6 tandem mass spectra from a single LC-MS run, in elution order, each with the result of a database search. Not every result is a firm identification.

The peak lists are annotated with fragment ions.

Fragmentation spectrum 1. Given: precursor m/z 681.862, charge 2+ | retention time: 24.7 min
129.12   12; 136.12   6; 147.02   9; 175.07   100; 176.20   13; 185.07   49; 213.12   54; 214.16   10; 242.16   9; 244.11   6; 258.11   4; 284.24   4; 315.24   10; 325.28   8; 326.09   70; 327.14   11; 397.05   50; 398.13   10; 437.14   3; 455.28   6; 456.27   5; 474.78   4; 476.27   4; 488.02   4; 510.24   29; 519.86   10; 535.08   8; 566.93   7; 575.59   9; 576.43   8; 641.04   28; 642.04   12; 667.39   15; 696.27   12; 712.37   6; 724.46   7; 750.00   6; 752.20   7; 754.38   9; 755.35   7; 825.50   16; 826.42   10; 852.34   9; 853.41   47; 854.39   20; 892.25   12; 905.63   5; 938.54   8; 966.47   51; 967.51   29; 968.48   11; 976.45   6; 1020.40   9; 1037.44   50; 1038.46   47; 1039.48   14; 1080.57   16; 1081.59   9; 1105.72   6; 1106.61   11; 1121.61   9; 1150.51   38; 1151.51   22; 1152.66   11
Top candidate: not identified

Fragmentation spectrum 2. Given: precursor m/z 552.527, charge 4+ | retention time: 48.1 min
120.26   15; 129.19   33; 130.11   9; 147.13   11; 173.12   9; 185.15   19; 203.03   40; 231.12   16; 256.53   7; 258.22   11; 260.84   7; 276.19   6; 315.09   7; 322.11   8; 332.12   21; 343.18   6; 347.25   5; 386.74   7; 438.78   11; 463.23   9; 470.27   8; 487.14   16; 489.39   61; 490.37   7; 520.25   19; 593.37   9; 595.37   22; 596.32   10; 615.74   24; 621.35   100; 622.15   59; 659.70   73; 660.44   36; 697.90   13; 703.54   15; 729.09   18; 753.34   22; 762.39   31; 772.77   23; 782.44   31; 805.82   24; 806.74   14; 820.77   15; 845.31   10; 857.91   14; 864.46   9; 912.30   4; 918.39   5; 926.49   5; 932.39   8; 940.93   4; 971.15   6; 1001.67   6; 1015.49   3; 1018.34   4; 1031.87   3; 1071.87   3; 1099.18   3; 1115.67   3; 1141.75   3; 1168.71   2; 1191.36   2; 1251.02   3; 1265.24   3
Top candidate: no reliable match

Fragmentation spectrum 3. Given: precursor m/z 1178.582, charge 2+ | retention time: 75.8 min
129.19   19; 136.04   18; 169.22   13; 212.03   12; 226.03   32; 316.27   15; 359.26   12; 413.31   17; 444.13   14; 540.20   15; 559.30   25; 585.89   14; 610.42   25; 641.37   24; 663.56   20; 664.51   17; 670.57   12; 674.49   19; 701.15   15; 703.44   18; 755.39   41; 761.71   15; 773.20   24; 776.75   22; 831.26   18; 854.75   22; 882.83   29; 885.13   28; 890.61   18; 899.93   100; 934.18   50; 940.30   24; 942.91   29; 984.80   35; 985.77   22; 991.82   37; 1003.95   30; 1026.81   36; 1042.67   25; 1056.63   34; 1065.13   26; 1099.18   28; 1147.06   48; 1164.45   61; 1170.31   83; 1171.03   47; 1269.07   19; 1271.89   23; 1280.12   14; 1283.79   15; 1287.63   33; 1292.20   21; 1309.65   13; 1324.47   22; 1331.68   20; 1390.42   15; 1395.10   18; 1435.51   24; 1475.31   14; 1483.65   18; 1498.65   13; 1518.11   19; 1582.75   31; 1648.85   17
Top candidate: unknown

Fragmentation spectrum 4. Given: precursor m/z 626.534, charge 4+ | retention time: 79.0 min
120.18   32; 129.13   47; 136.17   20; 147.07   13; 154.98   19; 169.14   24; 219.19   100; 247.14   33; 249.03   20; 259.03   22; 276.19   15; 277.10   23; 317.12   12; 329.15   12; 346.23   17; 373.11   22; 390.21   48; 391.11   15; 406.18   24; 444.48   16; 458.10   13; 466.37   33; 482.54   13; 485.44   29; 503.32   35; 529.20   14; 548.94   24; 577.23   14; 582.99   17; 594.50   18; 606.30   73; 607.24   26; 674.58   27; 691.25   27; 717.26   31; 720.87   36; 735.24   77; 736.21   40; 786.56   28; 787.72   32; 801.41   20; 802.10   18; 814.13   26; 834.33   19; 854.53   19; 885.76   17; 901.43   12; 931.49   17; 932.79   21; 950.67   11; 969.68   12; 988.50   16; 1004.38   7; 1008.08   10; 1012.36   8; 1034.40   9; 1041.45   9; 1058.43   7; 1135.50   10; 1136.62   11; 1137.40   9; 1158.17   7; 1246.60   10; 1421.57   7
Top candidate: none found

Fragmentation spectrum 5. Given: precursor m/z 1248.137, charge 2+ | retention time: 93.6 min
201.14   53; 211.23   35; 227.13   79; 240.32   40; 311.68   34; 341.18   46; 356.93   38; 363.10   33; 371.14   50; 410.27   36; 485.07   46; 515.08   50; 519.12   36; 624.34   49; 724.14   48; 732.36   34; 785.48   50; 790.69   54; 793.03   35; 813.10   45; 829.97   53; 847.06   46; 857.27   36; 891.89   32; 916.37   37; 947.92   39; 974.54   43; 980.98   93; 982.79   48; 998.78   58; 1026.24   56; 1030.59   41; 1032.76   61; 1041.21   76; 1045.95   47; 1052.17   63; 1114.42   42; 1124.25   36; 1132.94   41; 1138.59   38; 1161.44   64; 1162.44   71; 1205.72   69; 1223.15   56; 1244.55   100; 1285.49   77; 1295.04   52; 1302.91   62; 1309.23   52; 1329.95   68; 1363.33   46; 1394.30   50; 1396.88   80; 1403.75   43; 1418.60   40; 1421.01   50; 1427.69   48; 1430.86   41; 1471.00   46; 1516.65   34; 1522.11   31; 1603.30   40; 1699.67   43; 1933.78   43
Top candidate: no reliable match

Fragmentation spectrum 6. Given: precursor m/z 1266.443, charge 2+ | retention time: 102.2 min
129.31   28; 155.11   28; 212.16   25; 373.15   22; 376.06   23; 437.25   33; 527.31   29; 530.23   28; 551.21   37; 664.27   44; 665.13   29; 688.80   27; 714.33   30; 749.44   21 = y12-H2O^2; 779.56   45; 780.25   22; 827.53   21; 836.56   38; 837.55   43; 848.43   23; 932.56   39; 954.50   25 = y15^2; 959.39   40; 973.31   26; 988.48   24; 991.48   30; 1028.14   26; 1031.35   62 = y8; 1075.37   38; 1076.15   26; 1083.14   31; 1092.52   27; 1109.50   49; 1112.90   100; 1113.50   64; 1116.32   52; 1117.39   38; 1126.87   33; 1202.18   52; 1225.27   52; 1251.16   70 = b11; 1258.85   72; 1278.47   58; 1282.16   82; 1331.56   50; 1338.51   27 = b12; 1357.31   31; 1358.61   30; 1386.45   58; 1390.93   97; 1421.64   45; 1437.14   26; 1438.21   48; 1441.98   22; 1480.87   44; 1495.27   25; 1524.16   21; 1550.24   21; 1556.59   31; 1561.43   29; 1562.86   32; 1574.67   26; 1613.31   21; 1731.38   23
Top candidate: GHSCHCDYNCMSYMECCRDFK
Conf.: 30%

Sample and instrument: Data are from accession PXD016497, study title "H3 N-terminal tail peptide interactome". Biological source: Xenopus laevis. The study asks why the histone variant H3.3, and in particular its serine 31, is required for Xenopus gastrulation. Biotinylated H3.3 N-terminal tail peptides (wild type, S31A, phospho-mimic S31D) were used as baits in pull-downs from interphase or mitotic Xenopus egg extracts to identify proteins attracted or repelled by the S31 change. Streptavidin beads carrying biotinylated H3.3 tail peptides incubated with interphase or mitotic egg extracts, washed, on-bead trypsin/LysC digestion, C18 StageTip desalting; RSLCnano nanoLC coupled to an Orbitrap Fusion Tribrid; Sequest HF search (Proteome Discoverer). Recorded for this sample: material: egg extract; extract: biotinylated H3.3 N-terminal tail peptide pull-down, streptavidin beads. The enzyme used for digestion was trypsin. Fragmentation was carried out by HCD. The fragment scans are low resolution (about ±0.5 m/z).